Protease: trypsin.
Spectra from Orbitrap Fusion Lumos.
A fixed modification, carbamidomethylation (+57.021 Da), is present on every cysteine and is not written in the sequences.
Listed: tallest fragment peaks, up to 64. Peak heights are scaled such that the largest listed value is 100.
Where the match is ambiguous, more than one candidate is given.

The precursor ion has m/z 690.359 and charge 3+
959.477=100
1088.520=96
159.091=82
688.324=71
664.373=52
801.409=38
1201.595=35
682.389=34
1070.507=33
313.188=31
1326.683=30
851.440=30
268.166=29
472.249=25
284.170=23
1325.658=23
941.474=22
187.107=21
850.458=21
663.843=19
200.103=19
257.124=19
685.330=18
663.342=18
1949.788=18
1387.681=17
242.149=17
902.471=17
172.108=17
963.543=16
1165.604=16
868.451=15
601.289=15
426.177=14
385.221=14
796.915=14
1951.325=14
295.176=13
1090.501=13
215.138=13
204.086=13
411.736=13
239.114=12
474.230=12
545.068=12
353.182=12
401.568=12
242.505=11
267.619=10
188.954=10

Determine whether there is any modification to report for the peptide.
No reportable modification.

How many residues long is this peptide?
Residues: 18.

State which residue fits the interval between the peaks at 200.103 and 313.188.
It works out to 113.085, which fits leucine or isoleucine (L/I) (residue mass 113.084).

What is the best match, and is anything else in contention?
1) QAIIQQWLEGTLSESTHK	confident

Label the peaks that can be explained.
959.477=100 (y_9)
1088.520=96 (y_10)
159.091=82 (imm W)
688.324=71 (y_6)
664.373=52 (b_6-H2O)
801.409=38 (y_7)
1201.595=35 (y_11)
682.389=34 (b_6)
1070.507=33 (y_10-H2O)
313.188=31 (b_3)
1326.683=30 (none)
851.440=30 (b_7-NH3)
268.166=29 (none)
472.249=25 (y_4)
284.170=23 (y_2)
1325.658=23 (none)
941.474=22 (y_9-H2O)
187.107=21 (none)
850.458=21 (b_7-H2O)
663.843=19 (none)
200.103=19 (b_2)
257.124=19 (QQ internal)
685.330=18 (y_12-H2O++)
663.342=18 (none)
1949.788=18 (none)
1387.681=17 (y_12)
242.149=17 (IQ internal)
902.471=17 (y_8)
172.108=17 (a_2)
963.543=16 (b_8-H2O)
1165.604=16 (none)
868.451=15 (b_7)
601.289=15 (y_5)
426.177=14 (none)
385.221=14 (y_3)
796.915=14 (none)
1951.325=14 (none)
295.176=13 (b_3-H2O)
1090.501=13 (none)
215.138=13 (TL internal)
204.086=13 (none)
411.736=13 (none)
239.114=12 (TH internal)
474.230=12 (none)
545.068=12 (none)
353.182=12 (none)
401.568=12 (none)
242.505=11 (none)
267.619=10 (none)
188.954=10 (none)

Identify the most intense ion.
The ion y_9 accounts for m/z 959.477: the last 9 residues (GTLSESTHK), charge 1+.

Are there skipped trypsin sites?
None present.

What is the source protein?
Conserved oligomeric Golgi complex subunit 2 (COG2, Q14746), residues 628 to 645.